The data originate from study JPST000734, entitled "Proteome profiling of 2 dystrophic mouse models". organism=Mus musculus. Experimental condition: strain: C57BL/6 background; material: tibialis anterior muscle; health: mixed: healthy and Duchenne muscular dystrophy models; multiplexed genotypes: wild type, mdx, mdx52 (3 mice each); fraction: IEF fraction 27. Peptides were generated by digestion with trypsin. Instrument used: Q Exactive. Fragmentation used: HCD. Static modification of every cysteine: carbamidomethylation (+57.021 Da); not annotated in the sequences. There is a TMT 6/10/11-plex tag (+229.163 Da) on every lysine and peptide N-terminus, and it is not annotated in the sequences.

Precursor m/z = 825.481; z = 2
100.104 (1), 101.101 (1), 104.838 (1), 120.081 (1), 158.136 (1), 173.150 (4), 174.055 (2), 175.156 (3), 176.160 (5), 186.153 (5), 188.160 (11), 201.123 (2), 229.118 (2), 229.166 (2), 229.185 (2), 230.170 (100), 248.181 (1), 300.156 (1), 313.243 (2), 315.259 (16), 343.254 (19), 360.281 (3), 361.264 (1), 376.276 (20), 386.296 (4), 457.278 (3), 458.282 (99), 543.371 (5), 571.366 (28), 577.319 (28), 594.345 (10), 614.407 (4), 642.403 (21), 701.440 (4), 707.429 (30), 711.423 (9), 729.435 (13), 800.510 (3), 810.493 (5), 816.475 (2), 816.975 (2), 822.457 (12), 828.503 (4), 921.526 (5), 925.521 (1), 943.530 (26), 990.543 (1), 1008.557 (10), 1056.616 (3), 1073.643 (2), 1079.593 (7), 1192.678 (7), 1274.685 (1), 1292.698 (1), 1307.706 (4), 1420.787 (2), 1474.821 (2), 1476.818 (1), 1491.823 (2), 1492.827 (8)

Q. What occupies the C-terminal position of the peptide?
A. Lysine (K)

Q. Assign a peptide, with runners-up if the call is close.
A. LDLASVDLW[+31.9898]K
Match confidence: probable, 90%

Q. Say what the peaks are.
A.
376.276  y1 +K
594.345  y2 +W[+31.9898]
707.429  y3 +L
822.457  y4 +D
921.526  y5 +V
1008.557  y6 +S
1079.593  y7 +A
1192.678  y8 +L
1307.706  y9 +D
343.254  b1 +L
458.282  b2 +D
571.366  b3 +L
642.403  b4 +A
729.435  b5 +S
828.503  b6 +V
943.530  b7 +D
1056.616  b8 +L
1274.685  b9 +W[+31.9898]
577.319  y2-NH3
990.543  y6-H2O
711.423  b5-H2O
810.493  b6-H2O
925.521  b7-H2O
315.259  a1
543.371  a3
614.407  a4
701.440  a5
800.510  a6
816.475  prec-H2O²⁺
201.123  DL-CO internal
229.118  DL internal
300.156  DLA internal
230.170  cleaved tag
816.975  prec-H2O²⁺ iso1

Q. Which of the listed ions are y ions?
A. y1, y2, y3, y4, y5, y6, y7, y8 and y9.

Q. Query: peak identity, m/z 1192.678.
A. Ion y8 is the peak at m/z 1192.678: the last 8 residues (LASVDLWK), charge 1+.